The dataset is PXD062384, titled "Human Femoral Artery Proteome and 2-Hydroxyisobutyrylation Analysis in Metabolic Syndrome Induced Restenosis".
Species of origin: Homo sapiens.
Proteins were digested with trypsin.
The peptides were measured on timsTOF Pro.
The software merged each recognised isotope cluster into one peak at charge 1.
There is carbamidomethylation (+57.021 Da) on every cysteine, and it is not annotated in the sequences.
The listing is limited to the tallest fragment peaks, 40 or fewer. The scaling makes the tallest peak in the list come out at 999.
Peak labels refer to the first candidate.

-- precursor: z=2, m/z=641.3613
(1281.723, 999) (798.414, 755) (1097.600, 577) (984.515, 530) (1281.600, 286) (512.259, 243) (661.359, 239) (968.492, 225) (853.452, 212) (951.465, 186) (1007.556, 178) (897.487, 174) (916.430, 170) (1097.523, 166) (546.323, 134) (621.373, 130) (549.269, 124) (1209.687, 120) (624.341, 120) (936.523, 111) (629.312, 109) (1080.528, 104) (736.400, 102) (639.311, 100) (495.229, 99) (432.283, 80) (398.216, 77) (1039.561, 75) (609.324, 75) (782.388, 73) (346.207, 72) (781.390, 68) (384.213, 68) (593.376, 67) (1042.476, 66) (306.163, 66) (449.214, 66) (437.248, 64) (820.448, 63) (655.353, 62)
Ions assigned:
m/z 346.207: y3
m/z 546.323: y5
m/z 593.376: a6
m/z 621.373: b6
m/z 661.359: y6
m/z 736.400: b7
m/z 781.390: y7-NH3
m/z 798.414: y7
m/z 897.487: y8
m/z 936.523: b9
m/z 984.515: y9
m/z 1007.556: b10
m/z 1097.600: y10
m/z 1281.723: p
Peptide call: ALLSVHDTVAQK 0.99
Mods: none | Mass error: -0.6 ppm | Bond coverage: 8 of 11 | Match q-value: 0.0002 | Protein's organism: Homo sapiens | Observed mass: 1280.708 Da | Order not shown by the fragments: A1-L2, T8-V9, Q11-K12